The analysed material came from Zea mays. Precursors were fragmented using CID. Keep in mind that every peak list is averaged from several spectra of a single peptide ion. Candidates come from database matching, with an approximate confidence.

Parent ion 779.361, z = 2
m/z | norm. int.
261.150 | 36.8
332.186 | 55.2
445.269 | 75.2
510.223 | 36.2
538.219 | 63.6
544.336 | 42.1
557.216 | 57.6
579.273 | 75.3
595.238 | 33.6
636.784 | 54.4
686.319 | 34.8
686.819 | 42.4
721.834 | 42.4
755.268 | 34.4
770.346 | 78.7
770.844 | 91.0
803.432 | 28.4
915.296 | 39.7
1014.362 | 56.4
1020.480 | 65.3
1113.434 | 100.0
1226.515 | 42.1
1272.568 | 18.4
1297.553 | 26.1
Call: DAVDHGC[Carbamidomethyl]C[Carbamidomethyl]VVLANK (99%)
Modifications: carbamidomethylation on C7 and carbamidomethylation on C8
Formula: C63H104N20O22S2
Monoisotopic mass: 1556.7075 Da
Backbone bonds with an ion: 12 of 13
Interpreted peaks: 261.150 -> y2+; 332.186 -> y3+; 445.269 -> y4+; 544.336 -> y5+; 803.432 -> y7+; 1020.480 -> y9+; 579.273 -> y10++; 1272.568 -> y11+; 636.784 -> y11++; 686.319 -> y12++; 721.834 -> y13++; 538.219 -> b5+; 595.238 -> b6+; 755.268 -> b7+; 915.296 -> b8+; 1014.362 -> b9+; 1113.434 -> b10+; 557.216 -> b10++; 1226.515 -> b11+; 1297.553 -> b12+; 510.223 -> a5+; 770.346 -> precursor-H2O++; 770.844 -> precursor-NH3++; 686.819 -> y12++ 13C